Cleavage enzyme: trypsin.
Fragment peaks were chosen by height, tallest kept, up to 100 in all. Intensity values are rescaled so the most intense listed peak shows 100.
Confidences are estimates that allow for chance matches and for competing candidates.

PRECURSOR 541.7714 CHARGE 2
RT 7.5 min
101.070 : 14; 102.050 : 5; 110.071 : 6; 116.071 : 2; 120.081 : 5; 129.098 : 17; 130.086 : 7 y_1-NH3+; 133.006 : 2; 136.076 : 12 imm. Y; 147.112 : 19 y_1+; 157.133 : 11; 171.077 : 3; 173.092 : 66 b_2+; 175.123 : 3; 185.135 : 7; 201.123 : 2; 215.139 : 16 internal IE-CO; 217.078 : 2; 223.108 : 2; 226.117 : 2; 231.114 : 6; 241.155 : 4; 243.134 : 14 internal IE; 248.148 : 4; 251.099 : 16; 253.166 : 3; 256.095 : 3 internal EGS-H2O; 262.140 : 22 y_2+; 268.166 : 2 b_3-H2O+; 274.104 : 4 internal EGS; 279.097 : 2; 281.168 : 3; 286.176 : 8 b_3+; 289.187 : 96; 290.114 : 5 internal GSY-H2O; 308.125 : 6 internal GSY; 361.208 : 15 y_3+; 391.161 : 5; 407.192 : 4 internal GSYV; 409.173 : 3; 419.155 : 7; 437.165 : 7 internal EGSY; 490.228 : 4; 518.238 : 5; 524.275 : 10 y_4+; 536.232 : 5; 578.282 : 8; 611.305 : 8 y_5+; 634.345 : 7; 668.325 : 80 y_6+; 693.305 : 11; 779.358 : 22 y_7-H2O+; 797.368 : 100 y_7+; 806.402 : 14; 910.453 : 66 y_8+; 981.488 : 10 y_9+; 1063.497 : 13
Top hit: TAIEGSYVDK
ID confidence: 99%
Lower-ranked matches: -
Molecular formula: C47H75N11O18
Monoisotopic mass: 1081.5292 Da
Precursor mass error: -0.8 ppm
Explained intensity: 63%
Bonds covered: 9 of 9
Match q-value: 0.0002
Neutral mass: 1081.528 Da
Order taken from the database: none